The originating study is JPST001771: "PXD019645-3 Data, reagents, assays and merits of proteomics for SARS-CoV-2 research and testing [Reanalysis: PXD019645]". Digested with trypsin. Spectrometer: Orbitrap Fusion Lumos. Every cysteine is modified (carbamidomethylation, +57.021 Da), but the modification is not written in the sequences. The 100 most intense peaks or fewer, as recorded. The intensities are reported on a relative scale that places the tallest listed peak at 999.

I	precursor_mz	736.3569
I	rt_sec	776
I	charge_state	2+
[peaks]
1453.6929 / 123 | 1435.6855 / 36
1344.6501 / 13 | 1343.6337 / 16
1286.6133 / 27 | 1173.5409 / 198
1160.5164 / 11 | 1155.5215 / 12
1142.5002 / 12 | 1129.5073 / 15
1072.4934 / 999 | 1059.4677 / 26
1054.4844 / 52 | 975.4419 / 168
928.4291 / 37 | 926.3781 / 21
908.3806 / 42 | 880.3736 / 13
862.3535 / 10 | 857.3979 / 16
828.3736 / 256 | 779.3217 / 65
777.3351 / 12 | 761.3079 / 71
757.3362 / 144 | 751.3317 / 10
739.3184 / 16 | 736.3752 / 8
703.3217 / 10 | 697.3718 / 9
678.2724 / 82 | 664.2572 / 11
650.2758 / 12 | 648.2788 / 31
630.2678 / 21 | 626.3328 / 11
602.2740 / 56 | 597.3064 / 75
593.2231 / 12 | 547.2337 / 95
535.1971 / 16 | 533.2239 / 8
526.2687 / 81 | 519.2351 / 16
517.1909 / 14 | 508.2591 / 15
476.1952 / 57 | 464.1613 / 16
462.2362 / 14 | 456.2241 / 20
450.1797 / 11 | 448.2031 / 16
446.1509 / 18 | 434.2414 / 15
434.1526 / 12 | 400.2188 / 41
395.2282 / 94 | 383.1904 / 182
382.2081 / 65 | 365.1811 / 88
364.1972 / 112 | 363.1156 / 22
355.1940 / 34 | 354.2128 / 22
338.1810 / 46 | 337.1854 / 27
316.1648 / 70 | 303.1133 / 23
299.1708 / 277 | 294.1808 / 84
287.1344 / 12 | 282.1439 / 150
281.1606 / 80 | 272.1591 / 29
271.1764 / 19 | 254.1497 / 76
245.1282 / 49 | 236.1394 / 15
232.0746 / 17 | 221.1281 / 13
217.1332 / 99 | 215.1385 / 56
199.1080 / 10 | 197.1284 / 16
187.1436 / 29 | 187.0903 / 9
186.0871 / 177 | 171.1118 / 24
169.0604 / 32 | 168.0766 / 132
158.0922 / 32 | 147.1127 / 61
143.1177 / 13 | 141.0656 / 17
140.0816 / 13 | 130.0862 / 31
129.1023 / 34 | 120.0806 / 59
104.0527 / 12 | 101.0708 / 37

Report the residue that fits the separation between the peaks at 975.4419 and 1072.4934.
The spacing of 97.0515 matches proline (P), whose residue mass is 97.0528.

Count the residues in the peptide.
A total of 13 residues.

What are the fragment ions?
101.0708 a(1)
104.0527 immonium M
120.0806 immonium F
129.1023 y(1)-H2O
130.0862 y(1)-NH3
143.1177 GL-CO internal
147.1127 y(1)
158.0922 a(2)
168.0766 b(2)-H2O
169.0604 b(2)-NH3
171.1118 GL internal
186.0871 b(2)
187.0903 b(2) isotope
187.1436 LT-CO internal
197.1284 LT-H2O internal
199.1080 TP internal
215.1385 LT internal
217.1332 PF-CO internal
232.0746 AC internal
245.1282 PF internal
254.1497 GLT-H2O internal
271.1764 a(3)
272.1591 GLT internal
281.1606 b(3)-H2O
282.1439 b(3)-NH3
294.1808 y(2)
299.1708 b(3)
303.1133 ACA internal
316.1648 PFA internal
363.1156 CAM internal
382.2081 b(4)-H2O
383.1904 b(4)-NH3
395.2282 y(3)
400.2188 b(4)
434.1526 ACAM internal
450.1797 FACA internal
464.1613 CAMT internal
476.1952 PFAC internal
508.2591 y(4)-H2O
526.2687 y(4)
547.2337 PFACA internal
597.3064 y(5)
626.3328 b(6)-H2O
678.2724 PFACAM internal
697.3718 b(7)-H2O
739.3184 y(6)-H2O
757.3362 y(6)
828.3736 y(7)
857.3979 b(8)-H2O
928.4291 b(9)-H2O
975.4419 y(8)
1054.4844 y(9)-H2O
1059.4677 b(10)-H2O
1072.4934 y(9)
1155.5215 y(10)-H2O
1160.5164 b(11)-H2O
1173.5409 y(10)

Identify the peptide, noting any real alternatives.
QGLTPFACAMTFK (almost certain, 99%)

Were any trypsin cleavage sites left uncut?
No missed cleavages.

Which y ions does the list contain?
y1, y2, y3, y4, y5, y6, y7, y8, y9 and y10.

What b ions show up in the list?
b2, b3 and b4.